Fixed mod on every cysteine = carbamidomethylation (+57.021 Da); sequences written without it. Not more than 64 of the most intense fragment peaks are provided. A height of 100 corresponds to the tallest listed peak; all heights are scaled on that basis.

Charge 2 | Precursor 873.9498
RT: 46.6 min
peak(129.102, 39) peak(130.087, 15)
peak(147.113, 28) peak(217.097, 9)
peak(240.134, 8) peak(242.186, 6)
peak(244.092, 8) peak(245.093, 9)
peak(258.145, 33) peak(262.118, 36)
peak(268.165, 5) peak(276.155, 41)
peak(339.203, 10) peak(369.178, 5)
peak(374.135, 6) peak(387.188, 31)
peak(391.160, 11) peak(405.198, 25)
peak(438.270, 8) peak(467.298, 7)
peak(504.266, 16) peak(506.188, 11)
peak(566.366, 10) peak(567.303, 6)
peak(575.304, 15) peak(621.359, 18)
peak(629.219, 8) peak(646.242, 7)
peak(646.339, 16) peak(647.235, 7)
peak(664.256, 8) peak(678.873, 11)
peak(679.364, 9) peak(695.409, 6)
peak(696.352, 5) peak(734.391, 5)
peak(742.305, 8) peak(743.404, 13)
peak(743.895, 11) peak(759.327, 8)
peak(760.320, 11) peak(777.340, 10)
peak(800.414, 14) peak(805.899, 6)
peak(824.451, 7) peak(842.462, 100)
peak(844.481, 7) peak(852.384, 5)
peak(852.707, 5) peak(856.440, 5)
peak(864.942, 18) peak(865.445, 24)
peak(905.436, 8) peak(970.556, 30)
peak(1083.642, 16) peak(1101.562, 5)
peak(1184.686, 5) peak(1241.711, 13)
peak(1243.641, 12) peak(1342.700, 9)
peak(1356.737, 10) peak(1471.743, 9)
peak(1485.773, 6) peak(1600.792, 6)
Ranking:
- FNEDGTLKPVAAVEEK (prob. 0.99)
PTMs: none
Elemental formula: C77H123N19O27
Mass error: +0.8 ppm
Matched intensity: 85%
Bonds covered: 14 of 15
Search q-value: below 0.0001
Order not shown by the fragments: P9-V10
Assignments: 842.462 (y8), 276.155 (y2), 129.102 (y1-H2O), 262.118 (b2), 258.145 (y2-H2O), 387.188 (y3-H2O), 970.556 (y9), 147.113 (y1), 405.198 (y3), 865.445 (p-H2O 2+ iso1), 621.359 (y12 2+), 864.942 (p-H2O 2+), 646.339 (y6), 1083.642 (y10), 504.266 (y4), 130.087 (y1-NH3), 575.304 (y5), 800.414 (y15 2+), 1241.711 (y12), 1243.641 (b12), 391.160 (b3), 678.873 (y13 2+), 760.320 (b7-NH3), 506.188 (b4), 339.203 (internal PVAA), 777.340 (b7), 1356.737 (y13), 1471.743 (b14), 245.093 (b2-NH3), 1342.700 (b13), 759.327 (b7-H2O), 244.092 (internal NE), 438.270 (internal PVAAV), 664.256 (b6), 905.436 (b8), 647.235 (b6-NH3), 824.451 (y8-H2O), 646.242 (b6-H2O), 1485.773 (y14), 374.135 (b3-NH3), 1600.792 (b15), 242.186 (internal LK), 1184.686 (y11), 268.165 (internal PVA), 1101.562 (b10), 734.391 (y14-H2O 2+)

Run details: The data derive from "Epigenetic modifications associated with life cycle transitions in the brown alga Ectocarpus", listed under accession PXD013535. Species: Ectocarpus siliculosus. Experimental condition: strain: Ec32; material: histones from isolated nuclei; extract: acid-extracted histones, SDS-PAGE gel band, protease digest. Protein cleavage by trypsin. Measured on Q Exactive HF-X (HCD).